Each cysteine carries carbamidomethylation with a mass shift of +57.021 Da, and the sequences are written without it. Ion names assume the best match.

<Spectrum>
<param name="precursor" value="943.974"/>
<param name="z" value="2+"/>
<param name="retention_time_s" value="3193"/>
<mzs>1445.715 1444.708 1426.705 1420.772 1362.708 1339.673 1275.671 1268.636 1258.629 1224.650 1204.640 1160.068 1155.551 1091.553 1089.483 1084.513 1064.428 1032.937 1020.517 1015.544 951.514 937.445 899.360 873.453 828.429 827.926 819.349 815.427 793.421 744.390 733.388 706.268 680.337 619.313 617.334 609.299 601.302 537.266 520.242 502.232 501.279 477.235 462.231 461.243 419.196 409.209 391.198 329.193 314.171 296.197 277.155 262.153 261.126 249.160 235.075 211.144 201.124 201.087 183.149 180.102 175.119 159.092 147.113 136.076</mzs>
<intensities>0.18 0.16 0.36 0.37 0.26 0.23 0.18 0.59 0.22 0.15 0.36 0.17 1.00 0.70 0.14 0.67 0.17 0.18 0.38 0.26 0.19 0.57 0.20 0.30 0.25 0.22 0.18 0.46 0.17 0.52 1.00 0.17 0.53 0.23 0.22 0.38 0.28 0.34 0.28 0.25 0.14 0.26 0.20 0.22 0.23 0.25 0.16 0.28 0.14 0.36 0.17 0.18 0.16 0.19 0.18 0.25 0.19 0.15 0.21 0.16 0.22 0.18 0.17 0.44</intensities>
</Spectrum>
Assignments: 147.113 y1, 409.209 y3, 537.266 y4, 733.388 y6, 937.445 y8, 1084.513 y9, 1155.551 y10, 1268.636 y11, 1339.673 y12, 1426.705 y13, 201.124 b2, 461.243 b4, 619.313 b6, 391.198 y3-H2O, 520.242 y4-NH3, 873.453 y8-CH4SO, 1020.517 y9-CH4SO, 1091.553 y10-CH4SO, 1204.640 y11-CH4SO, 1275.671 y12-CH4SO, 1362.708 y13-CH4SO, 296.197 b3-H2O, 601.302 b6-H2O, 419.196 int LM(+15.99)SA
Suggested sequence: VTLM(+15.99)SAIAFGM(+15.99)PVQFDK - very strong
Modified residues: oxidation on M4 and oxidation on M11
Chemical formula: C85H135N19O25S2
Matched intensity: 50%
Backbone bonds with an ion: 11 of 16

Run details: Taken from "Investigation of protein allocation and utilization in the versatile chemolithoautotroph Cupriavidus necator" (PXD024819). The sample was taken from Cupriavidus necator H16. Sample conditions: strain: H16 (DSM 428); genome: GCA_000009285.2; material: whole cells; setting: chemostat steady state; medium: minimal medium, ammonium limitation (fructose carbon source); dilution rate: 0.25 per hour. For digestion, trypsin was used. The mass spectrometer used was Q Exactive HF, with HCD as the fragmentation method.